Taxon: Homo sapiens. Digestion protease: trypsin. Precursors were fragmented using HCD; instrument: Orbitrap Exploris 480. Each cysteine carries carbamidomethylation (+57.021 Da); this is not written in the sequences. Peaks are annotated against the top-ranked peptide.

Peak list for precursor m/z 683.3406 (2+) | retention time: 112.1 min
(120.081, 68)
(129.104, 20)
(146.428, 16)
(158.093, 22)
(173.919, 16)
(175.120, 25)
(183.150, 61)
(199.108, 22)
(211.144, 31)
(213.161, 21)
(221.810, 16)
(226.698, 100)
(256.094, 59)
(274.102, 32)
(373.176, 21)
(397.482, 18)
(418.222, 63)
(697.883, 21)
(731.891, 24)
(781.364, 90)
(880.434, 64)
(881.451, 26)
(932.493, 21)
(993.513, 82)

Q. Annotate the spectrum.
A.
781.364,y_6
993.513,y_8
120.081,Imm-F
880.434,y_7
418.222,y_3
256.094,b_3-H2O
274.102,b_3
175.120,y_1
158.093,y_1-NH3
213.161,int(VL)
373.176,b_4

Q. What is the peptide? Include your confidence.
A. {"GSEVLVTFDGWR": 0.99}

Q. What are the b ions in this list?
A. b3 and b4.

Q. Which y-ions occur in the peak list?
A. y1, y3, y6, y7 and y8.

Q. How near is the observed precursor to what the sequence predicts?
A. With a calculated m/z of 683.3435, the error comes to -4.3 ppm.

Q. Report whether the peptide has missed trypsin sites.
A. Missed sites: 0.